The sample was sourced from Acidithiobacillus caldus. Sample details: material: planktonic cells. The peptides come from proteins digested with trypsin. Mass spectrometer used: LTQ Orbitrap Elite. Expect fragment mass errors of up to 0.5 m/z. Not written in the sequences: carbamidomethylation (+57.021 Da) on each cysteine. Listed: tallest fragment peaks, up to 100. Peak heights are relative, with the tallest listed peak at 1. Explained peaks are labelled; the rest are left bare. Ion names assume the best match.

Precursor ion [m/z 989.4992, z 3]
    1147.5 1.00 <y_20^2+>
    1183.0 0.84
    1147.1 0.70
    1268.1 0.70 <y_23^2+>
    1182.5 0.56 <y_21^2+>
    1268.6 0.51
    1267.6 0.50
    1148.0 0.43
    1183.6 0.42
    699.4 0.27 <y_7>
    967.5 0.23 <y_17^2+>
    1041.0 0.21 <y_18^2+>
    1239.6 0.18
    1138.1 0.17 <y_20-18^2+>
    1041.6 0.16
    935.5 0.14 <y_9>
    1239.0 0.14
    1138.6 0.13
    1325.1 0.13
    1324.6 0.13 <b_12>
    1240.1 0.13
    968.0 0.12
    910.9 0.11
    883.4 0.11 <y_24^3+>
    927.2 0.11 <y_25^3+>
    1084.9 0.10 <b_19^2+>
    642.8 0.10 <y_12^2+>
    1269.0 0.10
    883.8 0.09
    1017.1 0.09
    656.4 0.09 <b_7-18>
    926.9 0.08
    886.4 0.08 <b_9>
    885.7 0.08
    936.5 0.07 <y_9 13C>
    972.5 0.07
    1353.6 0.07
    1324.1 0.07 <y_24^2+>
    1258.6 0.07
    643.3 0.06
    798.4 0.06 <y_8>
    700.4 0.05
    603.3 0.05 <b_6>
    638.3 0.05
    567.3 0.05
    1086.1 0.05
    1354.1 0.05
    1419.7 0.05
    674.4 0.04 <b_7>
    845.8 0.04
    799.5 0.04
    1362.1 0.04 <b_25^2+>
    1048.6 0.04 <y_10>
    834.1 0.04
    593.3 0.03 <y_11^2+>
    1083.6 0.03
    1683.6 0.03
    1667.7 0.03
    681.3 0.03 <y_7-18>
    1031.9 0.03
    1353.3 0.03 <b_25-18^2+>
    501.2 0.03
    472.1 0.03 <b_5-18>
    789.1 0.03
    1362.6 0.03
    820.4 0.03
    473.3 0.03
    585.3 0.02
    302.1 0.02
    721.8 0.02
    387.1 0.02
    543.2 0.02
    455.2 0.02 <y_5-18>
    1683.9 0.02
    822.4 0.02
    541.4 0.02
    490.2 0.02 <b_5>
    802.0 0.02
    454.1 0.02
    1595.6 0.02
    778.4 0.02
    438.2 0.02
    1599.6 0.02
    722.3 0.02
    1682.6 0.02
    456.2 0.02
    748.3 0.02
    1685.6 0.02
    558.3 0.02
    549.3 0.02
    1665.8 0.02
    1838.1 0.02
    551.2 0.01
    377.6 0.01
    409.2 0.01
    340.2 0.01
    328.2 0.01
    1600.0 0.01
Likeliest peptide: STMLGIAPDFYQSRDVHIHVPEGATPK
Estimated confidence: 99%
PTMs: none; Formula: C132H204N36O40S; Theoretical neutral mass: 2965.4756 Da; Error: +0.0 ppm; Explained intensity: 41%; Backbone bonds with an ion: 16 of 26; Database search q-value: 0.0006; Protein match: Lon protease (lon, A0A1E7YVH2); Residues: 659-685; Observed mass: 2965.476 Da